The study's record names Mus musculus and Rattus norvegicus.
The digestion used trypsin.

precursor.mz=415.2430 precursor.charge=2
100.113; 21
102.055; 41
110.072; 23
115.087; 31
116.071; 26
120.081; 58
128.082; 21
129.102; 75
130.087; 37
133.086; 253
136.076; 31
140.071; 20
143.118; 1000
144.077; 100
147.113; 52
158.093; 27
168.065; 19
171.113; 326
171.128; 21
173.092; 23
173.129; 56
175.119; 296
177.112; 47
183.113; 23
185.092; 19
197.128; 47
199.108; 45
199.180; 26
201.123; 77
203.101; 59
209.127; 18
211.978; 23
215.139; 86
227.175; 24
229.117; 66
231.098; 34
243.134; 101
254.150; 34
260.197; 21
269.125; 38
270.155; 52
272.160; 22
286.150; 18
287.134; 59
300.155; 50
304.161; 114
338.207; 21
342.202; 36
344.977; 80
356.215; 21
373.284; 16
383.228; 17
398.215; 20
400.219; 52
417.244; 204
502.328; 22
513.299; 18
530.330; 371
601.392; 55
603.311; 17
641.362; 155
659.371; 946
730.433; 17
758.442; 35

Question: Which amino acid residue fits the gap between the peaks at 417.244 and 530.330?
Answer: The interval measures 113.086 and matches leucine or isoleucine (L/I), residue mass 113.084.

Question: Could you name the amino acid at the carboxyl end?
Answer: It is arginine (R).

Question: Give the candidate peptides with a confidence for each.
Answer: AVELLER
Match probability: 0.95

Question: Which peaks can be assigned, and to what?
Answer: immonium E (102.06); a2 (143.12); y1-17 (158.09); b2 (171.11); y1 (175.12); internal LL-28 (199.18); internal VE-28 (201.12); internal EL-28 (215.14); internal LL (227.18); internal VE (229.12); internal EL (243.13); a3 (272.16); y2-18 (286.15); y2-17 (287.13); b3 (300.16); y2 (304.16); internal ELL-18 (338.21); internal VEL (342.20); internal ELL (356.22); y3-17 (400.22); y3 (417.24); y4-17 (513.30); y4 (530.33); y5-18 (641.36); y5 (659.37); y6 (758.44)